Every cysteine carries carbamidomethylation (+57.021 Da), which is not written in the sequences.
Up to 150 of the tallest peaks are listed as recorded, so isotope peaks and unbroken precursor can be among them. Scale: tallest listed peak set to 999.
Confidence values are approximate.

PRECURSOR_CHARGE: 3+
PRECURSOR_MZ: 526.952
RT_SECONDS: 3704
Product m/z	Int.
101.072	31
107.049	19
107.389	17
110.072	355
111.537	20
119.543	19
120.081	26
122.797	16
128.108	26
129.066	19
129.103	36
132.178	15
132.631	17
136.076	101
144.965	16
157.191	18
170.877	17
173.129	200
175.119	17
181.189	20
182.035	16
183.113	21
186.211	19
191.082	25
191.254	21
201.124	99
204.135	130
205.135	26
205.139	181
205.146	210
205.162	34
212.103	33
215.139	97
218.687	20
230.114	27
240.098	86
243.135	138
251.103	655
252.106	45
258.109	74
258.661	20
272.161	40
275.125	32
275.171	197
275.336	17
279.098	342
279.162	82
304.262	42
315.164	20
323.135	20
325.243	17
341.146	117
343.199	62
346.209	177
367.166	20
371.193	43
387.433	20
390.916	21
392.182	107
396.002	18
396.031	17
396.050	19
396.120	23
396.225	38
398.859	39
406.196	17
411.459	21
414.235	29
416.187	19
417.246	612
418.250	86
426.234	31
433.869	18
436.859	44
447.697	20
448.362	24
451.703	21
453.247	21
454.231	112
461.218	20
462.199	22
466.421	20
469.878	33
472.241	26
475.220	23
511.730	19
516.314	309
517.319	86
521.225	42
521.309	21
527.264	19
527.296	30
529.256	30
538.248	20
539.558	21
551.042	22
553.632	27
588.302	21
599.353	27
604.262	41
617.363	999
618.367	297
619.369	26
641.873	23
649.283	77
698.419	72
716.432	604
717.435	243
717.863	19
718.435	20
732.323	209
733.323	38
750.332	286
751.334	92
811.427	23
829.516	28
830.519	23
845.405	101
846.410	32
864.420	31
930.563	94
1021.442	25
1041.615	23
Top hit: DYIEQTLVTVAAAGK
Est. probability: 99%
Runners-up: none in contention
Explained intensity: 74%; Protein match: Transcriptional repressor protein YY1 (YY1, P25490); Position in protein: 144-158; Taxon: Homo sapiens; Stretches of unproven order: D1-Y2, G14-K15
Fragment assignments: 204.135 [y(2)], 275.171 [y(3)], 346.209 [y(4)], 417.246 [y(5)], 516.314 [y(6)], 258.661 [y(6)²⁺], 617.363 [y(7)], 716.432 [y(8)], 829.516 [y(9)], 930.563 [y(10)], 279.098 [b(2)], 392.182 [b(3)], 521.225 [b(4)], 649.283 [b(5)], 750.332 [b(6)], 129.103 [y(1)-H2O], 599.353 [y(7)-H2O], 698.419 [y(8)-H2O], 641.873 [y(13)-H2O²⁺], 732.323 [b(6)-H2O], 845.405 [b(7)-H2O], 251.103 [a(2)], 129.066 [int AG], 173.129 [int VT-CO], 183.113 [int VT-H2O], 201.124 [int VT], 212.103 [int QT-H2O], 215.139 [int TL], 230.114 [int QT], 240.098 [int EQ-H2O], 243.135 [int IE], 258.109 [int EQ], 272.161 [int TVA], 343.199 [int QTL], 371.193 [int IEQ], 406.196 [int YIE], 472.241 [int IEQT], 101.072 [imm. Q], 136.076 [imm. Y], 252.106 [a(2) iso1], 418.250 [y(5) iso1], 517.319 [y(6) iso1], 618.367 [y(7) iso1], 619.369 [y(7) iso2], 717.435 [y(8) iso1], 718.435 [y(8) iso2], 733.323 [b(6)-H2O iso1], 751.334 [b(6) iso1], 830.519 [y(9) iso1], 846.410 [b(7)-H2O iso1]

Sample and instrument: The sample material stems from Homo sapiens. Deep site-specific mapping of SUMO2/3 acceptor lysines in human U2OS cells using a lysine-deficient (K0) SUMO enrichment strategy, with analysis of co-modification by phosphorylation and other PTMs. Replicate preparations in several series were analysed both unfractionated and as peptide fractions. The sample: strain: U2OS; material: cells; method: Q Exactive HF; fraction: F2. The spectra were recorded with HCD fragmentation.